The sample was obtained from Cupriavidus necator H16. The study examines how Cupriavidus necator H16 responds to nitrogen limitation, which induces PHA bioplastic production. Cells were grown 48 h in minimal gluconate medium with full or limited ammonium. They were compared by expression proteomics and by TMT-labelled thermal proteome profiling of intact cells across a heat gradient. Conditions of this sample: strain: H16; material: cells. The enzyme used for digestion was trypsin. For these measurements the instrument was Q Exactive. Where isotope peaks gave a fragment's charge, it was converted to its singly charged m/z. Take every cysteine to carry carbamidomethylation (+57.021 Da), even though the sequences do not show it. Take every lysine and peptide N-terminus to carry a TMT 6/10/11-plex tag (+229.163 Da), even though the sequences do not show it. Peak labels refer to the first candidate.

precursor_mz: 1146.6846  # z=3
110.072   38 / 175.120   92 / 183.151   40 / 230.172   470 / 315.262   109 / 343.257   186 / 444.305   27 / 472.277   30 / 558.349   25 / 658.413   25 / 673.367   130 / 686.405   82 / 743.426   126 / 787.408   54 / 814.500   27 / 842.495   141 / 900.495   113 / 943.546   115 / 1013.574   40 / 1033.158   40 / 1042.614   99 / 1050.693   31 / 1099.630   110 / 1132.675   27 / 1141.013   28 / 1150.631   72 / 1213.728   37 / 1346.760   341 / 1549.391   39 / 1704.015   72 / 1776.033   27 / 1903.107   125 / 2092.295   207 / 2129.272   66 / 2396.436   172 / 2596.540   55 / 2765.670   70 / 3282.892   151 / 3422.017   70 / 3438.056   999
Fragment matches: 175.12 (y1 +R) | 673.37 (y6) | 787.41 (y7 +N) | 900.50 (y8 +L) | 1013.57 (y9 +I) | 1150.63 (y10 +H) | 1346.76 (y12 +PV) | 1704.02 (y13 +K) | 1903.11 (y16 +GAA) | 2129.27 (y18 +LL) | 2396.44 (y21 +GPI) | 2596.54 (y23 +TV) | 343.26 (b1 +I) | 444.31 (b2 +T) | 558.35 (b4 +GG) | 686.41 (b5 +Q) | 743.43 (b6 +G) | 842.50 (b7 +V) | 943.55 (b8 +T) | 1042.61 (b9 +V) | 1099.63 (b10 +G) | 2092.30 (b18) | 2765.67 (b24) | 315.26 (a1) | 658.41 (a5) | 814.50 (a7) | 1141.01 (p-NH3(3+)) | 3438.06 (p) | 110.07 (imm H) | 230.17 (tag ion)
Peptide matches:
1) ITGGQGVTVGPILLGAAKPVHILNPQATTR [almost certain, 99%]
PTMs: only the fixed ones
Calculated mass: 3437.0288 Da
Explained intensity: 90%
Cleavages seen: 19 of 29
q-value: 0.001
Protein's organism: Cupriavidus necator
Neutral mass: 3437.032 Da